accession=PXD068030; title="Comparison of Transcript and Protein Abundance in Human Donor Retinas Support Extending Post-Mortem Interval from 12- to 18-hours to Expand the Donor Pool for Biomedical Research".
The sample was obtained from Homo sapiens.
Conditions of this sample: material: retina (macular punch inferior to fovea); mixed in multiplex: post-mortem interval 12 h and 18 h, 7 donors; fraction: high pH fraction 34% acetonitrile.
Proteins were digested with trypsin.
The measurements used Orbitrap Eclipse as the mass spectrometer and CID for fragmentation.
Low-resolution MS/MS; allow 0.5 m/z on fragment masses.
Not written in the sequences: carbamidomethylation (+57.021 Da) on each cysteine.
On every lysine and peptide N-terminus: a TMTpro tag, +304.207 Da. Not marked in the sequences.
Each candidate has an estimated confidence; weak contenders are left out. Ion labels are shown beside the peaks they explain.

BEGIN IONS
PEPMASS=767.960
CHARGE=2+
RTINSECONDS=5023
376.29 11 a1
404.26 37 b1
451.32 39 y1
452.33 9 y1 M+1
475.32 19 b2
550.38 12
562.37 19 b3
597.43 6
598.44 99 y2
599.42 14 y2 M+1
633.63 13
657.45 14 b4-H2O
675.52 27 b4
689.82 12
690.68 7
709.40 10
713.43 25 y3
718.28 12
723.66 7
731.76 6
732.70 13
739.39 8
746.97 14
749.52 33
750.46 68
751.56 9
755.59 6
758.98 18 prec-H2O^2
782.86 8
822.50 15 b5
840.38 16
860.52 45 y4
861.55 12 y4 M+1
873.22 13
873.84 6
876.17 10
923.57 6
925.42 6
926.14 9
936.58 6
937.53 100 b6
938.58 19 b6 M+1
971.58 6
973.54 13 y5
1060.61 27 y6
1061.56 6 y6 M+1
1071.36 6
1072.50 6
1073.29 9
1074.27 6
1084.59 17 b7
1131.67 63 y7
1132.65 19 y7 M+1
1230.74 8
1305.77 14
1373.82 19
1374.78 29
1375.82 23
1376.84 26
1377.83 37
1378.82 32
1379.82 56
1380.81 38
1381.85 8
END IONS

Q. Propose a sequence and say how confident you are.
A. VASIFDFK
Confidence: confident, 99%

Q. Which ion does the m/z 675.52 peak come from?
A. What appears at m/z 675.52 is b4, namely the first 4 residues (VASI), charge 1+.

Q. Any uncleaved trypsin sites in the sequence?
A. The peptide contains none.

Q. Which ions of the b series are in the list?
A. b1, b2, b3, b4, b5, b6 and b7.